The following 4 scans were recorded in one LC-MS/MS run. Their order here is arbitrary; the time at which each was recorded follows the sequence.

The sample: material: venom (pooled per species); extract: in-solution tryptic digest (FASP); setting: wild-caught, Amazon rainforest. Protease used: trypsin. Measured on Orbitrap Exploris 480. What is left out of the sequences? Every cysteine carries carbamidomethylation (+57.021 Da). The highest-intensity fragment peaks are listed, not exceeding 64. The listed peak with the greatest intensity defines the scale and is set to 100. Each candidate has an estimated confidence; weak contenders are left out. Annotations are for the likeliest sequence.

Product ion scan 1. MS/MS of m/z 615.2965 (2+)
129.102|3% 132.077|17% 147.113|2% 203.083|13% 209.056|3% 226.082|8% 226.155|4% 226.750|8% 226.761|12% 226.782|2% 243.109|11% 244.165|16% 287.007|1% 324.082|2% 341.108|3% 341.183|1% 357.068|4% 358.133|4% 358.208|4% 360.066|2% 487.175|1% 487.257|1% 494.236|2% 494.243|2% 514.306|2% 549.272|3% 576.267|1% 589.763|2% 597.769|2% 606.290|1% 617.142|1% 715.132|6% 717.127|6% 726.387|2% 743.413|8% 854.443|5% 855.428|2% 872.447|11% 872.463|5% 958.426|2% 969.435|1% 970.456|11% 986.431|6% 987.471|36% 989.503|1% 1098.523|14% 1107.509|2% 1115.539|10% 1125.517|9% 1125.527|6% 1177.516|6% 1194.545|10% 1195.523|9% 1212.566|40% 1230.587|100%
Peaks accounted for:
129.102: y1-H2O
147.113: y1
226.082: b2-NH3
226.155: y2-H2O
243.109: b2
244.165: y2
341.108: b3-NH3
341.183: y3-NH3
358.133: b3
358.208: y3
487.175: b4
494.243: y8(2+)
514.306: y4
549.272: y9-H2O(2+)
606.290: precursor-H2O(2+)
726.387: y6-NH3
743.413: y6
854.443: y7-H2O
855.428: y7-NH3
872.463: y7
958.426: a8
970.456: y8-NH3
986.431: b8
987.471: y8
1098.523: y9-NH3
1115.539: y9
Top candidate: NQDEQTRNPK
How sure: 99%
Recorded at 9.5 min

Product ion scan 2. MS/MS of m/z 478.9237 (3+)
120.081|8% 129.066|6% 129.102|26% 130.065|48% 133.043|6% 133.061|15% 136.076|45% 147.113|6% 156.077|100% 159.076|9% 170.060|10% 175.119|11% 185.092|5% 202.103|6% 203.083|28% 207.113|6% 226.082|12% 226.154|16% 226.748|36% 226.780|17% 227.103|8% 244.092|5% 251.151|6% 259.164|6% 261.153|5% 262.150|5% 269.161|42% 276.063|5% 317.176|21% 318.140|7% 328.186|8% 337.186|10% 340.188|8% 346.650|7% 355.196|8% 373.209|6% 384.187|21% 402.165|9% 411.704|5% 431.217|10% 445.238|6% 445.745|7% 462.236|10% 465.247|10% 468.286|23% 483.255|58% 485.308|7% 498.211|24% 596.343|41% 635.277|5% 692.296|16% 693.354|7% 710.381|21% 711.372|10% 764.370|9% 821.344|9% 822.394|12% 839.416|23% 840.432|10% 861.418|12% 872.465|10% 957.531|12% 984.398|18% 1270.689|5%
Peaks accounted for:
156.077: y1
226.082: int(NE-H2O)
226.154: b2
227.103: int(PE)
244.092: int(NE)
251.151: y2-H2O
269.161: y2
328.186: int(IVD)
337.186: b3-H2O
340.188: int(PEI)
355.196: b3
384.187: y3
411.704: b7-NH3(2+)
465.247: y4-H2O
468.286: b4
483.255: y4
596.343: b5
693.354: b6-NH3
710.381: b6
822.394: b7-NH3
839.416: b7
Top candidate: KPEIQNEIVDLH
How sure: 99%
Recorded at 24.2 min

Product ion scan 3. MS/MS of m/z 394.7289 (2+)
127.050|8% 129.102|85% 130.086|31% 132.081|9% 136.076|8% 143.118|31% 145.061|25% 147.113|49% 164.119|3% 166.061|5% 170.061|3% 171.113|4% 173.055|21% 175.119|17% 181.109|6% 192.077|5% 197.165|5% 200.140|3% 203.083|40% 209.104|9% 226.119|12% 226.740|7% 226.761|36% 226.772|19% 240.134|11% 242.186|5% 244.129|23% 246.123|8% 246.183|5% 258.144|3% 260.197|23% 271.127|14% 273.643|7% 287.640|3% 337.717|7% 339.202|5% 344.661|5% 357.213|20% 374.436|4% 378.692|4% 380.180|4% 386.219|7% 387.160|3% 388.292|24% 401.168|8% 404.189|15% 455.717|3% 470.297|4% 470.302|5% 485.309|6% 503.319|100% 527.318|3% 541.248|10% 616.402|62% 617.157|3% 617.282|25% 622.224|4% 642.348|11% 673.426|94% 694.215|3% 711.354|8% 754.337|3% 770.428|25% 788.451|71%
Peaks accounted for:
129.102: y1-H2O
130.086: y1-NH3
145.061: a2
147.113: y1
173.055: b2
242.186: y2-H2O
258.144: a3
260.197: y2
357.213: y6-H2O(2+)
386.219: precursor-NH3(2+)
388.292: y3
401.168: b4
470.297: int(LDKI)
485.309: y4-H2O
503.319: y4
616.402: y5
642.348: b6
788.451: precursor
Top candidate: GDLDKIK
How sure: 98%
Recorded at 15.5 min

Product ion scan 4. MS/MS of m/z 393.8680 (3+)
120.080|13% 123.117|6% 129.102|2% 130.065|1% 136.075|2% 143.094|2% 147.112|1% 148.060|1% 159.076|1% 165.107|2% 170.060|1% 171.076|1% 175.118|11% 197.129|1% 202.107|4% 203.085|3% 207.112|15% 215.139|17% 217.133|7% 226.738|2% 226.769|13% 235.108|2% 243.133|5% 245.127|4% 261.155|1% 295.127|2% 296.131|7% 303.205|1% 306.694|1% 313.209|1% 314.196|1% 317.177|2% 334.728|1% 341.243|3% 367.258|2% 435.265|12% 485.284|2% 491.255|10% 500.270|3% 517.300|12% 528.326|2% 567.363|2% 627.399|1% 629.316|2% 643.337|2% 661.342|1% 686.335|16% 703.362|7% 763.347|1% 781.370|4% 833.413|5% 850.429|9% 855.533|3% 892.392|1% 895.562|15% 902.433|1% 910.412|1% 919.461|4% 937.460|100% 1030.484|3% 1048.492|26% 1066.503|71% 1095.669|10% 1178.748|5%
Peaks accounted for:
120.080: immonium F
175.118: y1
207.112: int(SF-CO)
215.139: a2
235.108: int(SF)
243.133: b2
313.209: y2-H2O
314.196: y2-NH3
500.270: y3-NH3
517.300: y3
629.316: y4-NH3
686.335: y5-NH3
703.362: y5
850.429: y6
937.460: y7
1048.492: y8-H2O
1066.503: y8
Top candidate: LESFGEWRR
How sure: 99%
Recorded at 23.4 min